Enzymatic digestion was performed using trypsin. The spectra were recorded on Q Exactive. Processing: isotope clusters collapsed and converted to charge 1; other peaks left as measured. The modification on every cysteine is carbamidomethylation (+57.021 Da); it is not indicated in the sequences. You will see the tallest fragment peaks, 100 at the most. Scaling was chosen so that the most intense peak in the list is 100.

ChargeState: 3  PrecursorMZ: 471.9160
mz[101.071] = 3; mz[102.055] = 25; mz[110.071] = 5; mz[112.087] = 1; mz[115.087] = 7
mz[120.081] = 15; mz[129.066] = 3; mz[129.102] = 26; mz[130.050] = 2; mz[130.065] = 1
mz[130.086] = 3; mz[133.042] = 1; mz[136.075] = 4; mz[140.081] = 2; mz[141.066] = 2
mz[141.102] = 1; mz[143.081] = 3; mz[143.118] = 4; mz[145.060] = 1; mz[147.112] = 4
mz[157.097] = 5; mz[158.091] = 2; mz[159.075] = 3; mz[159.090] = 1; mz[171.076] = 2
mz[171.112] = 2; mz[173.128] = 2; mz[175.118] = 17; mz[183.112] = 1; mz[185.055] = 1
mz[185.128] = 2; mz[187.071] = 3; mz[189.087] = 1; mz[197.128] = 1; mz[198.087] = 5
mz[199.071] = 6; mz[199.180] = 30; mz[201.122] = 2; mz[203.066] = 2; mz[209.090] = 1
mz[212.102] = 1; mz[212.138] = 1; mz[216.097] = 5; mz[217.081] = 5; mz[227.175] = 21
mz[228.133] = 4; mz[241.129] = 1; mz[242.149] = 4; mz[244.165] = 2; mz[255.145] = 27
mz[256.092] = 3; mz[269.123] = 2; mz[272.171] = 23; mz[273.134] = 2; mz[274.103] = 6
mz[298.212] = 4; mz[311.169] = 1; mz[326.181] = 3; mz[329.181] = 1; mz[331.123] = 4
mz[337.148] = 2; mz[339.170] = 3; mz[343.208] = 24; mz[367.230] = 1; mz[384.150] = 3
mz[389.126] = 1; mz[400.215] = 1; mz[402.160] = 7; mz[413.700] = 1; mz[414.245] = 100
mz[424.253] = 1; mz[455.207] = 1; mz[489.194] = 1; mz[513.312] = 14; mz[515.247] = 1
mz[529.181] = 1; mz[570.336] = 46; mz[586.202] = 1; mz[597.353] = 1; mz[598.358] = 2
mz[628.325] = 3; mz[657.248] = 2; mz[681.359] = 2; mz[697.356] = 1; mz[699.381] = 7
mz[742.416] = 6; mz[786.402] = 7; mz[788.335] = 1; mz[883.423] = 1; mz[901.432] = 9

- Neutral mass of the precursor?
  M = (m/z − 1.00728) × 3 = 1412.726 Da.

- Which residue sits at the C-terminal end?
  Residue: arginine (R).

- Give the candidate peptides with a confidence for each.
  #1 ILAGSADSEGVAAPR (0.99)

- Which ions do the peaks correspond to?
  y1 at 175.118 | y2 at 272.171 | y3 at 343.208 | y4 at 414.245 | y6 at 570.336 | y7 at 699.381 | y8 at 786.402 | b2 at 227.175 | b3 at 298.212 | b7 at 628.325 | b10 at 901.432 | y1-NH3 at 158.091 | y2-NH3 at 255.145 | y3-NH3 at 326.181 | y7-H2O at 681.359 | b5-H2O at 424.253 | b8-H2O at 697.356 | a2 at 199.180 | internal AG-CO at 101.071 | internal AA-CO at 115.087 | internal AG at 129.066 | internal GV-CO at 129.102 | internal SA-H2O at 141.066 | internal AA at 143.081 | internal VA-CO at 143.118 | internal GS at 145.060 | internal GV at 157.097 | internal SA at 159.075 | internal VA at 171.112 | internal DS-H2O at 185.055 | internal LA at 185.128 | internal AD at 187.071 | internal SE-CO at 189.087 | internal AGS-H2O at 198.087 | internal SE-H2O at 199.071 | internal DS at 203.066 | internal AGS at 216.097 | internal SE at 217.081 | internal GVA at 228.133 | internal LAG at 242.149 | internal SAD-H2O at 256.092 | internal SAD at 274.103 | internal LAGS at 329.181 | internal GSAD at 331.123 | Imm-E at 102.055 | Imm-R-NH3 at 112.087

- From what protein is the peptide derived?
  ProSAAS (PCSK1N, Q9UHG2), residues 202 to 216.

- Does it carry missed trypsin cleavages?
  Count: 0.

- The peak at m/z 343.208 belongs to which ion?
  It is y3 at m/z 343.208: the last 3 residues (APR), charge 1+.